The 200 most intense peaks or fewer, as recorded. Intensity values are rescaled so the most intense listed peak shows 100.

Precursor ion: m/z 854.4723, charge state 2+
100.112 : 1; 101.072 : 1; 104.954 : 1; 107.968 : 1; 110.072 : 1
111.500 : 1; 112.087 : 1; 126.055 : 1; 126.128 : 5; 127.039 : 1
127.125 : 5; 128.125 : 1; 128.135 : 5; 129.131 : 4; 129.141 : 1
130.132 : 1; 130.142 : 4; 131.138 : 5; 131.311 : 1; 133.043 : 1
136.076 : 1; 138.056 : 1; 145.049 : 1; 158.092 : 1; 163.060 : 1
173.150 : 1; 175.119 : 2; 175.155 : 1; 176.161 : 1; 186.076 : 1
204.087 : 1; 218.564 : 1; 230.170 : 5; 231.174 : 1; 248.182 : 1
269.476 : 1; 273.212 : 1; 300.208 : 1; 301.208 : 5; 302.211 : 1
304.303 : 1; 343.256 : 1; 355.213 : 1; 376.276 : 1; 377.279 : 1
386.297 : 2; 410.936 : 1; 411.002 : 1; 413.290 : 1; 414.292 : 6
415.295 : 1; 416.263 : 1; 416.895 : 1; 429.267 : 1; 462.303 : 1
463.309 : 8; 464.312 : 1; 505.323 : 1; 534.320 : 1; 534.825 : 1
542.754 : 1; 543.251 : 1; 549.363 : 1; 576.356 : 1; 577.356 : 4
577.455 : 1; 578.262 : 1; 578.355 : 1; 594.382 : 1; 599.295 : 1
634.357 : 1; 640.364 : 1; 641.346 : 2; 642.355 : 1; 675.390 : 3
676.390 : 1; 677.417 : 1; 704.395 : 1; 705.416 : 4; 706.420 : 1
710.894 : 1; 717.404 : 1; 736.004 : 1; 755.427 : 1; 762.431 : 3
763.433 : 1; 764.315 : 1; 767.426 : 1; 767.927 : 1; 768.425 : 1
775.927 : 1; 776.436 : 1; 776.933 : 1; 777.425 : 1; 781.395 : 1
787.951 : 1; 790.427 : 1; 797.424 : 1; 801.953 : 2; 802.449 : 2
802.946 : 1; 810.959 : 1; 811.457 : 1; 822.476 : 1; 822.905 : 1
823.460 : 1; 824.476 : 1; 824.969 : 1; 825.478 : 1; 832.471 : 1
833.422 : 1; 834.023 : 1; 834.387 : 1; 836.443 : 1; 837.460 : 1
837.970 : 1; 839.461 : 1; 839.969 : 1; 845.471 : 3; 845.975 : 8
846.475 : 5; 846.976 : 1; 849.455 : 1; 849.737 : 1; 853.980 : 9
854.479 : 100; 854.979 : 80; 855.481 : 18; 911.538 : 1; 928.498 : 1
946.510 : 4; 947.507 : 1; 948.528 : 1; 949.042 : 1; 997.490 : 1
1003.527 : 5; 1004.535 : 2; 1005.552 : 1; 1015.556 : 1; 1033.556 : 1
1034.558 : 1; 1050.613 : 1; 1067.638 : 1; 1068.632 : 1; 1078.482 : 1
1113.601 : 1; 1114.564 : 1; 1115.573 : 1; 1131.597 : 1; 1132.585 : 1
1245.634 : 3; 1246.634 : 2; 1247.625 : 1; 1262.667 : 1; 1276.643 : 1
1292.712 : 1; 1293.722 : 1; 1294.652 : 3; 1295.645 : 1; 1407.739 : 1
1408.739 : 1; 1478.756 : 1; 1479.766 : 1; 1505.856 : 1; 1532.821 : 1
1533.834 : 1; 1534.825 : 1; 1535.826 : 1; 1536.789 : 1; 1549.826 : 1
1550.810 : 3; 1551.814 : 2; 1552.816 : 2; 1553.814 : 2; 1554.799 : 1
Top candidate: [TMT6plex]-AIYQGPSSPDK[TMT6plex]S (0.99)
Modified residues: a TMT 6/10/11-plex tag on the N-terminus and a TMT 6/10/11-plex tag on K11 | Formula: C70[13C]8H124N16[15N]2O24 | Calculated monoisotopic mass: 1706.9245 Da | Cleavages seen: 9 of 11 | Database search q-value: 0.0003 | Source protein: Catechol O-methyltransferase (Comt, P22734) | Position in protein: 253-264 | Measured neutral mass: 1706.930 Da | Order not fixed by the main ion series: P9-D10
Fragment ions: 463.31 = y2, 675.39 = y4, 849.46 = y6, 1003.53 = y8, 1131.60 = y9, 1294.65 = y10, 1407.74 = y11, 301.21 = b1, 414.29 = b2, 577.36 = b3, 705.42 = b4, 762.43 = b5, 1033.56 = b8, 1245.63 = b10, 801.95 = b11 2+, 1114.56 = y9-NH3, 1276.64 = y10-H2O, 273.21 = a1, 386.30 = a2, 549.36 = a3, 677.42 = a4, 845.47 = parent-H2O 2+, 101.07 = imm. Q, 136.08 = imm. Y, 230.17 = cleaved tag, 126.13 = reporter, 127.13 = reporter, 128.13 = reporter, 128.14 = reporter, 129.13 = reporter, 129.14 = reporter, 130.13 = reporter, 130.14 = reporter, 131.14 = reporter, 231.17 = cleaved tag M+1, 302.21 = b1 M+1, 415.30 = b2 M+1, 464.31 = y2 M+1, 578.36 = b3 M+1, 676.39 = y4 M+1, 706.42 = b4 M+1, 763.43 = b5 M+1, 802.45 = b11 2+ M+1, 802.95 = b11 2+ M+2, 1004.54 = y8 M+1, 1034.56 = b8 M+1, 1115.57 = y9-NH3 M+1, 1246.63 = b10 M+1, 1295.65 = y10 M+1, 1408.74 = y11 M+1

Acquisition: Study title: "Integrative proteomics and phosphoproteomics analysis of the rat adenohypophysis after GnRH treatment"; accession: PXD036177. Sample from Rattus norvegicus. Sample conditions: material: adenohypophysis; multiplexed conditions: negative control and GnRH (gonadorelin) treated. Protein digestion was performed with trypsin. Measured on Q Exactive HF (HCD).